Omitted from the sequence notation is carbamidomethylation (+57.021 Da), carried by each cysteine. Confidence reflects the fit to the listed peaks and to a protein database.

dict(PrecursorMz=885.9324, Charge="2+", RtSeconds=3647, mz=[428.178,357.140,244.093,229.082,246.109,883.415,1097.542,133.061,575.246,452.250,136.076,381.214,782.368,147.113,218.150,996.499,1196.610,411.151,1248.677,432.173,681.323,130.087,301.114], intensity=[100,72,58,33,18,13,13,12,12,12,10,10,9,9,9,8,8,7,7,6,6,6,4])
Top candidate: [Acetyl]-ADQAFVTLTTNDAYAK [99%]
Mods: acetylation on the N-terminus
Source protein: glycogenin glucosyltransferase (GYG1, A0A9L0SQX5)
Taxon: Equus caballus
Neutral mass: 1769.850 Da
Residues the ladder does not order: A1-D2, N11-D12
Matched peaks: 428.178 -> b4; 357.140 -> b3; 244.093 -> int DQ; 229.082 -> b2; 883.415 -> y8; 1097.542 -> y10; 575.246 -> b5; 452.250 -> y4; 136.076 -> Y immonium; 381.214 -> y3; 782.368 -> y7; 147.113 -> y1; 218.150 -> y2; 996.499 -> y9; 1196.610 -> y11; 411.151 -> b4-NH3; 432.173 -> int TTND; 681.323 -> y6; 130.087 -> y1-NH3; 301.114 -> int NDA

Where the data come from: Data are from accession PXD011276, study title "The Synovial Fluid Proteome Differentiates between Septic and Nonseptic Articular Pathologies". Material from Equus caballus was analysed. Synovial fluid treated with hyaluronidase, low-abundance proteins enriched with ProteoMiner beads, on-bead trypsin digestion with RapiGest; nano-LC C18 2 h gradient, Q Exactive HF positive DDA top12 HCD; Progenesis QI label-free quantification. Enzymatic digestion was performed using trypsin.